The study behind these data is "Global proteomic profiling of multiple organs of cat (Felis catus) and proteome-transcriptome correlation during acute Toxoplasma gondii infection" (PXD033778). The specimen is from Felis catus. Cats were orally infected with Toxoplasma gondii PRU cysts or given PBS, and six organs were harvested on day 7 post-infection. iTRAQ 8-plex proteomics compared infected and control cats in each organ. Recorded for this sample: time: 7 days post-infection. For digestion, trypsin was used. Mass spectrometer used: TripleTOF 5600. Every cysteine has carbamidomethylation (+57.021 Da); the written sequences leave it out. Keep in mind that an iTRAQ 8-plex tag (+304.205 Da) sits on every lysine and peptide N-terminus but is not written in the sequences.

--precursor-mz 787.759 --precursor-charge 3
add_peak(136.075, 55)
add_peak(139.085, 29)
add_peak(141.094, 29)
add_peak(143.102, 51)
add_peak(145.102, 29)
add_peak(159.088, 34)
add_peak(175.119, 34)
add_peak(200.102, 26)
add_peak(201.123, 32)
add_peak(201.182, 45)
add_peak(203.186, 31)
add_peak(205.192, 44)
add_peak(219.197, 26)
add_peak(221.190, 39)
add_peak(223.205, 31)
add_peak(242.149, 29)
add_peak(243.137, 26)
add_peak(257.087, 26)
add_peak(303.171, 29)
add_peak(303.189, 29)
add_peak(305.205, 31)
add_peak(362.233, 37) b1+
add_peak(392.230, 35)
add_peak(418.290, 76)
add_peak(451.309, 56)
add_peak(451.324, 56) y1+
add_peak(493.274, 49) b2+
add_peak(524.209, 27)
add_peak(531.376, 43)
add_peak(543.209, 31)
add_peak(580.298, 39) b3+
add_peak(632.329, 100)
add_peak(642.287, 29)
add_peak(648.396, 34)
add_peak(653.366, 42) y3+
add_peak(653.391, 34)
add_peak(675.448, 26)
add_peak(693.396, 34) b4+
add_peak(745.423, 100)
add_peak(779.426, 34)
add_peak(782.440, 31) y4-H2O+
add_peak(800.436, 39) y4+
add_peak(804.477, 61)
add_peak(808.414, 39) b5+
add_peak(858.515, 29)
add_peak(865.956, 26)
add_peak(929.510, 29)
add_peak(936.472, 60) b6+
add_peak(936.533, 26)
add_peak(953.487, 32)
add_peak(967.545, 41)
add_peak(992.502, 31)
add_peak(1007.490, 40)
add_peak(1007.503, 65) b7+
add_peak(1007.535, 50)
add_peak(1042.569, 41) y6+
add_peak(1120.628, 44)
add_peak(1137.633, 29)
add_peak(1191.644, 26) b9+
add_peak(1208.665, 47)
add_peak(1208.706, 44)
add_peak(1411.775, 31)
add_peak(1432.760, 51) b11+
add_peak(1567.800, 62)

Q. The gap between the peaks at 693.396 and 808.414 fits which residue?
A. Spacing 115.018 -> aspartate (D), residue mass 115.027.

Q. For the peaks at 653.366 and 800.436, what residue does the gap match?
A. For a gap of 147.070, the match is phenylalanine (F), with residue mass 147.068.

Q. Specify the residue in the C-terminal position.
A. Residue: lysine (K).

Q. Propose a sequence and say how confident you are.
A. GMSIDQALAQLEFSDK
Confidence in the match: high

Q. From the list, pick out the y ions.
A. y1, y3, y4 and y6.

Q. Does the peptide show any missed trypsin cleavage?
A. No missed sites.